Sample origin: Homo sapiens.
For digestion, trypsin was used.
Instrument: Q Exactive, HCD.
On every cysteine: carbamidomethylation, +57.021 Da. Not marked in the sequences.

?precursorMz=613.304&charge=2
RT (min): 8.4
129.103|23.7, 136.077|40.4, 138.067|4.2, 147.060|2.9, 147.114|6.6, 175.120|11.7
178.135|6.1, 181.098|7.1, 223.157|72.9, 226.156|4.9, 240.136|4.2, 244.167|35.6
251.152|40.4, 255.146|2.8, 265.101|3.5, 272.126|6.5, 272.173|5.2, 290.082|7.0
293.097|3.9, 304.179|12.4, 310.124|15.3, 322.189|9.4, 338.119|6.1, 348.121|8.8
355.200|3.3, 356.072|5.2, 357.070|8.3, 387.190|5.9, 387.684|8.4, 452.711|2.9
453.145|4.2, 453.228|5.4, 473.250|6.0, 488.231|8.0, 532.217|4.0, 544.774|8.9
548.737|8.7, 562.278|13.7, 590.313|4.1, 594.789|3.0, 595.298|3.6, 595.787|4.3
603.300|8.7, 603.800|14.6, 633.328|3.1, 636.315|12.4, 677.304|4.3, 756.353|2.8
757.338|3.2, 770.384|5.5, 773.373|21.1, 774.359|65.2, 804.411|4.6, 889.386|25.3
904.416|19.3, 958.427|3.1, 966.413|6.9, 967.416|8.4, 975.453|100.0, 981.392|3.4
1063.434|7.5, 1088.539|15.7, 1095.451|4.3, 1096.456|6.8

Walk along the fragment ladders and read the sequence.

Neutral precursor mass: 1224.593 Da, from m/z 613.304 at charge 2+.

y series, reading in from the C-terminus, initial value water plus a proton (19.018):
y1 175.120: +156.102 = R
y2 272.173: +97.053 = P
y4 473.250: +201.077 = a gap, perhaps N + S
y5 636.315: +163.065 = Y
y6 773.373: +137.058 = H
y7 904.416: +131.043 = M
y8 975.453: +71.037 = A
y9 1088.539: +113.086 = L/I
Intact peptide (MH+) less the final y ion: 137.06 = H

b ions read from the N-terminal end; the starting point is a proton (1.007):
b2 251.152: +250.145 = a gap, perhaps H + L/I
b3 322.189: +71.037 = A
b4 453.228: +131.039 = M

Together the steps give HLAMHY[gap 201.077]PR, with each open stretch written as its mass. Mass does not tell L from I, so L stands for either.

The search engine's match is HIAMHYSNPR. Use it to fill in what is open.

Gap 201.077 -> SN (201.075)
Total: 1224.582 Da calculated, 1224.593 Da from the precursor.

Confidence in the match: firm, 99%
Ion assignments:
immonium Y: 136.077
y1: 175.120
a2: 223.157
b2: 251.152
y2-17: 255.146
y2: 272.173
b3-18: 304.179
b3: 322.189
y6(2+): 387.190
y7(2+): 452.711
b4: 453.228
y4: 473.250
y8(2+): 488.231
y9(2+): 544.774
y5: 636.315
y6-17: 756.353
y6: 773.373
y7: 904.416
y8-17: 958.427
y8: 975.453
y9: 1088.539